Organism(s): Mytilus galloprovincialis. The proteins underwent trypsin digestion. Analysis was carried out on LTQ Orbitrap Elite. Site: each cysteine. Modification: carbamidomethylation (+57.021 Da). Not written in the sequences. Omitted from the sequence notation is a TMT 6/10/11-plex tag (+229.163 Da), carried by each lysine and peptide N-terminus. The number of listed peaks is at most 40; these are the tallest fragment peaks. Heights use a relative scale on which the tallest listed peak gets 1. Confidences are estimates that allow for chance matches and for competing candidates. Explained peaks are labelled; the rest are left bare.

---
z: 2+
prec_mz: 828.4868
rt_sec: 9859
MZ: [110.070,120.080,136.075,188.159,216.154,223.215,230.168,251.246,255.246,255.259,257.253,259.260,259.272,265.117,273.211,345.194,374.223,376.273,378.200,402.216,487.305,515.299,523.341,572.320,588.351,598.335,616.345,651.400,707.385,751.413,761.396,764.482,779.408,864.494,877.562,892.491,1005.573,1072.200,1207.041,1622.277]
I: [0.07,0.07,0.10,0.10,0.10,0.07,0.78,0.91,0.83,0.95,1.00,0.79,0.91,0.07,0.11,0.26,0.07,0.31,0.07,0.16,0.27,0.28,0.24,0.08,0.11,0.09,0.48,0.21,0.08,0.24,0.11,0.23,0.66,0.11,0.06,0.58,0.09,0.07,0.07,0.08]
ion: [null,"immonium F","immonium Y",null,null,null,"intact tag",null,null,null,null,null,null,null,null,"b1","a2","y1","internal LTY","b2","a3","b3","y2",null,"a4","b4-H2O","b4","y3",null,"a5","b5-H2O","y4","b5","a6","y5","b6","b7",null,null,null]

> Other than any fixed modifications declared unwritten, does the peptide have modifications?
Yes; deamidation on N1.

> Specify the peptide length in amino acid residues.
10 residues.

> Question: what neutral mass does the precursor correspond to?
With 1.00728 as the proton mass, (m/z − 1.00728) × 2 = 1654.959 Da.

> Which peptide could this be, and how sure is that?
N(deam)GLTYLIQFK
Conf.: high

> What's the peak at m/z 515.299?
The identity of the m/z 515.299 peak is b3: the first 3 residues (NGL), charge 1+.